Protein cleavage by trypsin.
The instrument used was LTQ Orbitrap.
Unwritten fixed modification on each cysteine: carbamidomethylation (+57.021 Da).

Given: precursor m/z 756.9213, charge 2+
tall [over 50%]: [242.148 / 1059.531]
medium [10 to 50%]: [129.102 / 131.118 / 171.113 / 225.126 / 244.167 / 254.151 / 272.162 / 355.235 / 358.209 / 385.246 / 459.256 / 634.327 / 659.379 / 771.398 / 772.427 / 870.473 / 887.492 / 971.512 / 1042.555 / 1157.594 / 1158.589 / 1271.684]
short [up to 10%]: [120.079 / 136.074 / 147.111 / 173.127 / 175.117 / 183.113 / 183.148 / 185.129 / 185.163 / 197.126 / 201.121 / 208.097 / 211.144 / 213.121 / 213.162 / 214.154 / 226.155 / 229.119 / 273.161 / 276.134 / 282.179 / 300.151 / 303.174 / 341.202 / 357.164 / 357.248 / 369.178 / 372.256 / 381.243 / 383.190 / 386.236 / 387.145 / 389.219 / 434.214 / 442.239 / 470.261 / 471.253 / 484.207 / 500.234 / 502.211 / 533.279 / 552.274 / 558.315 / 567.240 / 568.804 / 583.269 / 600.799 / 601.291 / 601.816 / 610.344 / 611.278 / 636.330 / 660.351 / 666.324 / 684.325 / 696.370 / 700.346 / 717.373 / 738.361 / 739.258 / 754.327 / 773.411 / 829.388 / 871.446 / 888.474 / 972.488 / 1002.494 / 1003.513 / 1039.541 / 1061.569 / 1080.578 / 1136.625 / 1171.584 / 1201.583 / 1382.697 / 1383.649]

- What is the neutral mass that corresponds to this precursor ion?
  Neutral mass = 2 × (m/z − 1.00728) = 1511.828 Da.

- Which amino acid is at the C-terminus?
  Lysine (K)

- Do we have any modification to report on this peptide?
  No, none to report.

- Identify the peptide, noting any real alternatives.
  IQLVGDDLTVTNPK - 90%; or IQIVGDDLTVTNPK - 5%
These differ only by I and L, which have the same mass.

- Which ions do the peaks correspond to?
  242.148: b2
1059.531: y10
1158.589: y11
355.235: b3
1271.684: y12
244.167: y2
459.256: y4
870.473: y8-NH3
225.126: b2-NH3
129.102: y1-H2O
358.209: y3
659.379: y6
887.492: y8
558.315: y5
214.154: a2
185.163: internal LV-CO
1002.494: y9
226.155: y2-H2O
1382.697: y13-NH3
213.162: internal LV
147.111: y1
229.119: internal DL

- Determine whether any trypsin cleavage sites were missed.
  No missed cleavages.

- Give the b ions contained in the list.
  b2 and b3.

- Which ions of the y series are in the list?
  y1, y2, y3, y4, y5, y6, y8, y9, y10, y11 and y12.

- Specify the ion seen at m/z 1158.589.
  m/z 1158.589 corresponds to y11, i.e. the last 11 residues (VGDDLTVTNPK), charge 1+.